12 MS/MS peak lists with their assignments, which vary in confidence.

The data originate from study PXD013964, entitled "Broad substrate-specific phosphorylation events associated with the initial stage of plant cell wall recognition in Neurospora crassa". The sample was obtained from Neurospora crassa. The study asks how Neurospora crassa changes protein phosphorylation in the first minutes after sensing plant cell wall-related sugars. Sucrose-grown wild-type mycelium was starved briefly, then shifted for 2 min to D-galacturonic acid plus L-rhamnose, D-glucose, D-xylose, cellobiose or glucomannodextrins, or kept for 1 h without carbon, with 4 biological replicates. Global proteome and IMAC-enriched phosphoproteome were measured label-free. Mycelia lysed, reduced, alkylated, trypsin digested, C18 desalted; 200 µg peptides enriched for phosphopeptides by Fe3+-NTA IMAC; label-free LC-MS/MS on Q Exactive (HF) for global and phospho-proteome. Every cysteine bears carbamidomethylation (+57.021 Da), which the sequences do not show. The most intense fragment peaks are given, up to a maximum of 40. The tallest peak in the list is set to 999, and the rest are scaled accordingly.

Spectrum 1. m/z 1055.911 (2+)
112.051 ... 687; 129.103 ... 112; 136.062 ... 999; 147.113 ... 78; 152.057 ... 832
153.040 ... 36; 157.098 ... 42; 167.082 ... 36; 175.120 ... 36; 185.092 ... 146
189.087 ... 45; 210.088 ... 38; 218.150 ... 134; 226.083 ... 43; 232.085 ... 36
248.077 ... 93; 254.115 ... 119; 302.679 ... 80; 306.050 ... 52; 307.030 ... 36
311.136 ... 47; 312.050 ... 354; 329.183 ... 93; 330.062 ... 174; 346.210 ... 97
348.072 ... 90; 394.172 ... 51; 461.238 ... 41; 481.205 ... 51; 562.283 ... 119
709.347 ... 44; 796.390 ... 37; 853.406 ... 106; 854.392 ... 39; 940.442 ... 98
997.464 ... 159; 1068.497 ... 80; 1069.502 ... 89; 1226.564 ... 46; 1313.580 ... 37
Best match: unknown

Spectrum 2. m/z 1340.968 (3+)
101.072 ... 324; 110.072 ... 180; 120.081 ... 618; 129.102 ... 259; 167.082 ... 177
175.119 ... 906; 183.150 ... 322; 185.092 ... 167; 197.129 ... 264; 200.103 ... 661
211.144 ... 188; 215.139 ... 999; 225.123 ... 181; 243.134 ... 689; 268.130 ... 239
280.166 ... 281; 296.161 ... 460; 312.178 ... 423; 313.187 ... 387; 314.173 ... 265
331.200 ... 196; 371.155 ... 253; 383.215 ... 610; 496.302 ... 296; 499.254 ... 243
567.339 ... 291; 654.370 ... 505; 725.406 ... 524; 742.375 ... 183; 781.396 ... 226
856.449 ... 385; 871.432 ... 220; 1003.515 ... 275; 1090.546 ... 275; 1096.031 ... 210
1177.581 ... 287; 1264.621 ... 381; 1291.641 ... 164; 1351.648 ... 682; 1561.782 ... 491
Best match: unidentified

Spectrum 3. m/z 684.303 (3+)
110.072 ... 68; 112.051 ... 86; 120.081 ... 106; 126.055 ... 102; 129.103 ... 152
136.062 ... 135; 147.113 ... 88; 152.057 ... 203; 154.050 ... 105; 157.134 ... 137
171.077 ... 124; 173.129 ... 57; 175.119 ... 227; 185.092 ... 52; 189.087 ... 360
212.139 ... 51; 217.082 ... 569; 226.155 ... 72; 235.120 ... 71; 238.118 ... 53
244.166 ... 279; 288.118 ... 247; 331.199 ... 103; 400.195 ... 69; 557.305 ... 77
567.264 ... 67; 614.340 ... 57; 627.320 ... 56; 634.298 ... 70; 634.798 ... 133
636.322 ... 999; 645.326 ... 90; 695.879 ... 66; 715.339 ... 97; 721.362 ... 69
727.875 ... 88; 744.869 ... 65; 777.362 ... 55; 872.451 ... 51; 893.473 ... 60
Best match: none found

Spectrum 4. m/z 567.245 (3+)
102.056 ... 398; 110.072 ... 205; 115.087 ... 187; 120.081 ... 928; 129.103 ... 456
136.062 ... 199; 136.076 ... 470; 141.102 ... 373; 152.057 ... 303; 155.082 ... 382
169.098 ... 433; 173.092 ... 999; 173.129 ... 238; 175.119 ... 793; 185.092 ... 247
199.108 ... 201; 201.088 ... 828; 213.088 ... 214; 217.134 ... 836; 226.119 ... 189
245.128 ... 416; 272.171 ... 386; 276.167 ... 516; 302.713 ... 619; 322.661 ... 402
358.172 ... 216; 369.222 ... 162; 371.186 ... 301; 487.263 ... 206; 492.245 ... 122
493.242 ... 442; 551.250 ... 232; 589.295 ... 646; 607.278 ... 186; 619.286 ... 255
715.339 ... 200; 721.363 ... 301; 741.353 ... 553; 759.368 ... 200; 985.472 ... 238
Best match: AEETPAPFTS(ph)PSETR, 80%; AEETPAPFT(ph)SPSETR, 15%
The peaks do not settle the modification site.
Identified fragments under the best match: 102.06 imm. E, 120.08 imm. F, 173.09 a2, 175.12 y1, 201.09 b2, 276.17 y2, 492.25 y4, 589.30 y5, 759.37 y7-H3PO4

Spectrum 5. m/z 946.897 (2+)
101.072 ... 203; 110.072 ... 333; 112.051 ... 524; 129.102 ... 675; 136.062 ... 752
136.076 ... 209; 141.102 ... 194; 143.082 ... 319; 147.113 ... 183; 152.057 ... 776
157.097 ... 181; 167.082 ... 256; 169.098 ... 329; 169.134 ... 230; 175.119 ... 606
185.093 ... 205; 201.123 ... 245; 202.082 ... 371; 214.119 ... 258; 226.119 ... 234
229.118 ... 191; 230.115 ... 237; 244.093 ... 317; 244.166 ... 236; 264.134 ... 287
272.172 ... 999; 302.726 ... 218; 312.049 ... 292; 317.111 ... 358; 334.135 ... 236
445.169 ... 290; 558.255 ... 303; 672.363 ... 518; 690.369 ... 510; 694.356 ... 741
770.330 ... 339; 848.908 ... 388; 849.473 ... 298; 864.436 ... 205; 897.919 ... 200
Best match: not identified

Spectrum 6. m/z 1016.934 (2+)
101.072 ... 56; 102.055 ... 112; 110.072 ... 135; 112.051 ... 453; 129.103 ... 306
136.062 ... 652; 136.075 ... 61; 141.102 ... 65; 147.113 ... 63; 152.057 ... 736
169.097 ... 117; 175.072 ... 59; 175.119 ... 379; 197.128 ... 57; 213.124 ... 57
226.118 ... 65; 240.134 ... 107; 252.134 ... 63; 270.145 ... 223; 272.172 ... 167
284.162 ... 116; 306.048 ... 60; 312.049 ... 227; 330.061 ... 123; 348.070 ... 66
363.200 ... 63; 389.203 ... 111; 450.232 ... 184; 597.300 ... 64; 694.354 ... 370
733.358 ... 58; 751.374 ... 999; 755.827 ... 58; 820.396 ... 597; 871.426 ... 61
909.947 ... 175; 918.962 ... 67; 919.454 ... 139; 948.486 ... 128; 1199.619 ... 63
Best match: SSLTSGSSS(ph)IKS(ph)PGFSTSR, 25%; SSLTSGSS(ph)SIKS(ph)PGFSTSR, 25%; SSLTS(ph)GSSSIKS(ph)PGFSTSR, 20%; SSLTSGS(ph)SSIKS(ph)PGFSTSR, 20%
The peaks do not settle the modification site.
Identified fragments under the best match: 175.07 b2, 175.12 y1, 270.15 b3-H2O, 363.20 y3, 389.20 b4, 450.23 y4, 597.30 y5, 733.36 y7-H2O, 751.37 y7, 820.40 y8-H3PO4, 948.49 y9-H3PO4

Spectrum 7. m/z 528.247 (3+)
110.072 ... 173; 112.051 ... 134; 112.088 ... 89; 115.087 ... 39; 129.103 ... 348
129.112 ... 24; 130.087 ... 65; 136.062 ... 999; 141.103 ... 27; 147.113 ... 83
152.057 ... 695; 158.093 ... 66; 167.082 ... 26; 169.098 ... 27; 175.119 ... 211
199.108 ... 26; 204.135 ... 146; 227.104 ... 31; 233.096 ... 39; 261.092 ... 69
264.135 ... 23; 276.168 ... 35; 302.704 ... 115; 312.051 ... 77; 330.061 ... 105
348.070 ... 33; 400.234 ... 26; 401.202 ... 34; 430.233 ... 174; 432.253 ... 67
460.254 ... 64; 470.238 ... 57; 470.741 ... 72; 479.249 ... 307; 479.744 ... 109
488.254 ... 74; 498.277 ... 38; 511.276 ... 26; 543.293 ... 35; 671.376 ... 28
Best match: no confident match

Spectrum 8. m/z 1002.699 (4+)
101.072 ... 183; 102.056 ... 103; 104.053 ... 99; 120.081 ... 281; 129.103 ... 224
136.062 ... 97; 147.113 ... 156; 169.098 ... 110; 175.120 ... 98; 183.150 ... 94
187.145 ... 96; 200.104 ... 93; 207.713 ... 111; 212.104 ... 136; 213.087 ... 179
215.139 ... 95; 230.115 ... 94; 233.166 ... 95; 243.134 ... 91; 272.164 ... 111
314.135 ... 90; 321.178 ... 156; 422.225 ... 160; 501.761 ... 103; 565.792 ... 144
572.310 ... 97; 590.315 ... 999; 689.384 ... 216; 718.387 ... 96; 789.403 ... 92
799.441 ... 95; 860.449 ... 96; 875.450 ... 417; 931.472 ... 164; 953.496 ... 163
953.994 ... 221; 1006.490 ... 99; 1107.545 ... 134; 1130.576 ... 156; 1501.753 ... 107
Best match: not identified

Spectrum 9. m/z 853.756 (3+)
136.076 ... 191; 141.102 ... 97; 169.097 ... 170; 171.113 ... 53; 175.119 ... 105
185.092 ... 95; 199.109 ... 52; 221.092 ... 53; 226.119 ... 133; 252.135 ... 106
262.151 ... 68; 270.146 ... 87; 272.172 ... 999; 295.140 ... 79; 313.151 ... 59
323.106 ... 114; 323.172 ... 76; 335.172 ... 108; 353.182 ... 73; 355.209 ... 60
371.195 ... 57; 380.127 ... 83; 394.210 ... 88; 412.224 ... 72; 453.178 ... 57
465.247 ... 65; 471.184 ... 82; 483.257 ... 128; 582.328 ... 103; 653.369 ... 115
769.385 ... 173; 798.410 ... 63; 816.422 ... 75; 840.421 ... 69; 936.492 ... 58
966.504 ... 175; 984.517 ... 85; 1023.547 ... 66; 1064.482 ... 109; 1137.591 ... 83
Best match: unknown

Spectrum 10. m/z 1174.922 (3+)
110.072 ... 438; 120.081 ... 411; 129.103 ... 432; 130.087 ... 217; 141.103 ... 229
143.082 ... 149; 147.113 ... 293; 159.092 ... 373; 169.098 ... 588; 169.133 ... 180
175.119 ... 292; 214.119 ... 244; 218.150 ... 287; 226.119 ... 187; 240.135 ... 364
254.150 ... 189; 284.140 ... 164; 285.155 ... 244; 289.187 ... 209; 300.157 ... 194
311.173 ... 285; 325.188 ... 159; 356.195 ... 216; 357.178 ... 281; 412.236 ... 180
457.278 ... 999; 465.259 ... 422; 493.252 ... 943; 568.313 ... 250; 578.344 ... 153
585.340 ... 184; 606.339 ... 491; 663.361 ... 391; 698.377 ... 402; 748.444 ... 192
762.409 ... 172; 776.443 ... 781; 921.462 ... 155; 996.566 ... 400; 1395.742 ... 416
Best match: not identified

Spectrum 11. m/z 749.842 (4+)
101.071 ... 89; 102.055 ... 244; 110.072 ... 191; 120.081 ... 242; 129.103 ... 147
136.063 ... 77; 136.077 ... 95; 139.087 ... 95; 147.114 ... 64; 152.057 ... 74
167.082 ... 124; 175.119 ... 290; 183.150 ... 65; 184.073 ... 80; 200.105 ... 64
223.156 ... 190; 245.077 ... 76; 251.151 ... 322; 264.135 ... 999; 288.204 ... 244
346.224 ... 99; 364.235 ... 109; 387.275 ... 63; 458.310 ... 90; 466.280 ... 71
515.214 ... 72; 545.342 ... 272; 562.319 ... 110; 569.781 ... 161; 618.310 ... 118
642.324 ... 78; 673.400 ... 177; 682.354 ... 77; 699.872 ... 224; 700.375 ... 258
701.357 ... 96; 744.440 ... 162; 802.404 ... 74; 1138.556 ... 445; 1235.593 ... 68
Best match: unidentified

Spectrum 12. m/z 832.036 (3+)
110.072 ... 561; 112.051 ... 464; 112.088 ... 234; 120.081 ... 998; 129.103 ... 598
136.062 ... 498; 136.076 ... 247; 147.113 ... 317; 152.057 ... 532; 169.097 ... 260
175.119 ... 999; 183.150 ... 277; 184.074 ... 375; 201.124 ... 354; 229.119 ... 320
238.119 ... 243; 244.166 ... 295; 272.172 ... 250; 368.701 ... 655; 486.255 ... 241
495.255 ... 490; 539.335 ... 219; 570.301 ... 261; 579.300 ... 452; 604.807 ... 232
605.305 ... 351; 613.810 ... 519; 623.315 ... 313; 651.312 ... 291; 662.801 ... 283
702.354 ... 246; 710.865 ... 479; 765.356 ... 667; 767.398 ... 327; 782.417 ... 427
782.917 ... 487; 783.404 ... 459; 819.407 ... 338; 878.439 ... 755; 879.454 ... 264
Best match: no peptide assigned